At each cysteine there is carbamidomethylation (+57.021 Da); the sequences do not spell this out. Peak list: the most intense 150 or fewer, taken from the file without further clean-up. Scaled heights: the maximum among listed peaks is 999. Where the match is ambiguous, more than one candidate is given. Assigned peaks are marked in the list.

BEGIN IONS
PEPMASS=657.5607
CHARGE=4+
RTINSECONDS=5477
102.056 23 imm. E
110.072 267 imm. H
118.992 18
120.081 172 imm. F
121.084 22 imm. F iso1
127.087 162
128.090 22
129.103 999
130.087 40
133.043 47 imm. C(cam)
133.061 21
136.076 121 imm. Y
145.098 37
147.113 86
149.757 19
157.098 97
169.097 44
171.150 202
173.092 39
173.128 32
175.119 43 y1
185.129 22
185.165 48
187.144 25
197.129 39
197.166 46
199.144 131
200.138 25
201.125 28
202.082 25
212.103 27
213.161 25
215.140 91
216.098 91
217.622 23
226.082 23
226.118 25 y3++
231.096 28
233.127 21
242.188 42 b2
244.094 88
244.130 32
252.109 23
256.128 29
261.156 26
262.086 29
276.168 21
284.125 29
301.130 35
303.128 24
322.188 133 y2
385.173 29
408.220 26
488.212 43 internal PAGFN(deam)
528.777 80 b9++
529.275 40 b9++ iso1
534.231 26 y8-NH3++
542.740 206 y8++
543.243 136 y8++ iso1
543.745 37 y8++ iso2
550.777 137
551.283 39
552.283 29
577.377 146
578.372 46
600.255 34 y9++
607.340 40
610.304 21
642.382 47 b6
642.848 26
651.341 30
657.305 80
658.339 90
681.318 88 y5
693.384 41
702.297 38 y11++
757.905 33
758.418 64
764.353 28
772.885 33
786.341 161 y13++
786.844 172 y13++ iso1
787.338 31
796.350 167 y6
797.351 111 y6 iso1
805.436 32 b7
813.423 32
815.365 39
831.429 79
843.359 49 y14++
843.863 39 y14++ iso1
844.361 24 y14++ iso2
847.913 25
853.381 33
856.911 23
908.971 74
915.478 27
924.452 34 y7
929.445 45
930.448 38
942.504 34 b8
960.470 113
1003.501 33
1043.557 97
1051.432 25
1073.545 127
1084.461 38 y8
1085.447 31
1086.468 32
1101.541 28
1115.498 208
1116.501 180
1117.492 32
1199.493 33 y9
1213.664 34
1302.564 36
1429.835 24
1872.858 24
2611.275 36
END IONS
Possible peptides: {"KLTALDYHNPAGFN(deam)CKDETEFR": "99%"}
Mods: deamidation on N14; Chemical formula: C115H171N31O38S; Monoisotopic mass: 2626.2122 Da; Precursor error: +0.6 ppm; Bond coverage: 14 of 21; Residues whose order the peaks leave open: K1-L2, T3-D6, P10-A11, G12-F13, E18-T19

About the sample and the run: Derived from Homo sapiens. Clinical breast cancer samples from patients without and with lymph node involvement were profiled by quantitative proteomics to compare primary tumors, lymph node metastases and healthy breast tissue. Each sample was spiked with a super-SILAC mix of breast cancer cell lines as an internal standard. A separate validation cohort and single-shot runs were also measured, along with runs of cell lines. Proteolysis: trypsin. Frag. method: HCD.